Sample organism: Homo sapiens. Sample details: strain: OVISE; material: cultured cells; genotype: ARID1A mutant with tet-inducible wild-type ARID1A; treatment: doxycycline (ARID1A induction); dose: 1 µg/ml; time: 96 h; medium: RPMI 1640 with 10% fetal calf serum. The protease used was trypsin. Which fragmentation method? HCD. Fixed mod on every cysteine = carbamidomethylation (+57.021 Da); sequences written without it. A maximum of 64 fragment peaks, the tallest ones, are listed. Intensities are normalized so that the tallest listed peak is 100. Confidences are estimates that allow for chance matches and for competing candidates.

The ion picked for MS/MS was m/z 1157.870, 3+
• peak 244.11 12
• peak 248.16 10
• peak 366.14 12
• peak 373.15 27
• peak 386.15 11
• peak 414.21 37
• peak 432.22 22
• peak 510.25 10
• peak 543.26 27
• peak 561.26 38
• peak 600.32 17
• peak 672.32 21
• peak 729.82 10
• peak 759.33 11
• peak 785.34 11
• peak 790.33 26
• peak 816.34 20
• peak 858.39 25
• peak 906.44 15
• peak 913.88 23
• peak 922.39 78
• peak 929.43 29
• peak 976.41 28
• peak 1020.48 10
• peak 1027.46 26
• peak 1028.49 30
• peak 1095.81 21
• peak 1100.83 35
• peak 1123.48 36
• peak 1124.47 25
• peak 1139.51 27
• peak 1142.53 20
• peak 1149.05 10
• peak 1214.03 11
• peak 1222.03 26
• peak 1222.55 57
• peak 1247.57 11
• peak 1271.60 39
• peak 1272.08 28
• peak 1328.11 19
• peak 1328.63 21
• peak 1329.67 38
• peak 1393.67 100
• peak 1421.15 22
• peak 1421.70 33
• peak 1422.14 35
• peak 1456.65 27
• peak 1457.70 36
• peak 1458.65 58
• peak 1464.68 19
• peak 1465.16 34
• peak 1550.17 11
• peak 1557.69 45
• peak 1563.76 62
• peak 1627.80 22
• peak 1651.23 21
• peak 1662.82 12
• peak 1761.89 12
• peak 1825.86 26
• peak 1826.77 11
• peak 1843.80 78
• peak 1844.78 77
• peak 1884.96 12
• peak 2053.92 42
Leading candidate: AVWGESGELVCTKPIPCQPTHFWNDENGNK via the M+1 peak
Posterior probability: 0.90
Other possibilities: n/a
Formula: C152H224N42O48S2; Calculated monoisotopic mass: 3469.5820 Da; Explained intensity: 50%; Bond coverage: 16 of 29; Precursor neutral mass: 3470.588 Da (M+1 peak)
Marked peaks: 432.22 y4 | 561.26 y5 | 790.33 y7 | 976.41 y8 | 1123.48 y9 | 1458.65 y12 | 729.82 y12(2+) | 1843.80 y15 | 922.39 y15(2+) | 2053.92 y17 | 1027.46 y17(2+) | 1222.03 y20(2+) | 1271.60 y21(2+) | 1328.11 y22(2+) | 1421.15 y24(2+) | 1464.68 y25(2+) | 1557.69 y27(2+) | 1100.83 y28(3+) | 414.21 b4 | 543.26 b5 | 816.34 b8 | 929.43 b9 | 1028.49 b10 | 1627.80 b15 | 785.34 y13-NH3(2+) | 1826.77 y15-NH3 | 913.88 y15-NH3(2+) | 244.11 int(WG) | 373.15 int(WGE) | 386.15 int(PCQ)